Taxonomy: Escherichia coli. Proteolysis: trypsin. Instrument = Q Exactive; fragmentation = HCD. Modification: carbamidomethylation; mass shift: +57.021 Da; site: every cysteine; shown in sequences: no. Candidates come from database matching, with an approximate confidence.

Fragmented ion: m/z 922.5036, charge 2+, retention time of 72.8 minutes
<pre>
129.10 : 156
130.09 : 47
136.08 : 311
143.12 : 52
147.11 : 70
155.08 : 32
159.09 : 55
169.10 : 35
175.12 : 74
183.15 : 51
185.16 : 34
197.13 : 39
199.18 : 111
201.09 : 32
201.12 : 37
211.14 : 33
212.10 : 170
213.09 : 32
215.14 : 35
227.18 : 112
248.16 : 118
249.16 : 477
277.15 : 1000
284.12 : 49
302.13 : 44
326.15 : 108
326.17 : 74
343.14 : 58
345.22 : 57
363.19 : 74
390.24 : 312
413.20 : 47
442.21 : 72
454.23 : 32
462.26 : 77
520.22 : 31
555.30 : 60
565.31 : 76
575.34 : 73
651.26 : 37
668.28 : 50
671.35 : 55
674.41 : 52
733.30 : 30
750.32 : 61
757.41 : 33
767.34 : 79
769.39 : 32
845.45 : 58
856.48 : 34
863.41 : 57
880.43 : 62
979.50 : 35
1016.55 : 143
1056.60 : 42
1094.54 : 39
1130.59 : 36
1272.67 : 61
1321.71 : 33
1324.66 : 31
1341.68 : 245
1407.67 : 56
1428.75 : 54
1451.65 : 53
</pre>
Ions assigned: 147.11 = y1 +K, 248.16 = y2 +T, 363.19 = y3 +D, 462.26 = y4 +V, 575.34 = y5 +I, 674.41 = y6 +V, 1016.55 = y9 +PNM, 1130.59 = y10 +N, 1341.68 = y12 +PN, 671.35 = y12(2+), 277.15 = b2 +YL, 390.24 = b3 +L, 129.10 = y1-H2O, 130.09 = y1-NH3, 1324.66 = y12-NH3, 249.16 = a2, 183.15 = int(LP-CO), 199.18 = int(LL-CO), 211.14 = int(LP), 212.10 = int(PN), 227.18 = int(LL), 326.15 = int(PNN), 343.14 = int(PNM), 442.21 = int(PNMV), 555.30 = int(PNMVI), 668.28 = int(PNNPNM), 136.08 = Y immonium
Sequences that fit:
  YLLLPNNPNMVIVDTK: 0.99
Elemental formula: C84H138N20O24S | Monoisotopic mass: 1842.9914 Da | Precursor mass error: +0.7 ppm | Source protein: Glycerol dehydrogenase (gldA, P0A9S5) | Residues: 140-155 | Organism: Escherichia coli | Measured neutral mass: 1842.993 Da | Order taken from the database: Y1-L2, P5-N6, P8-M10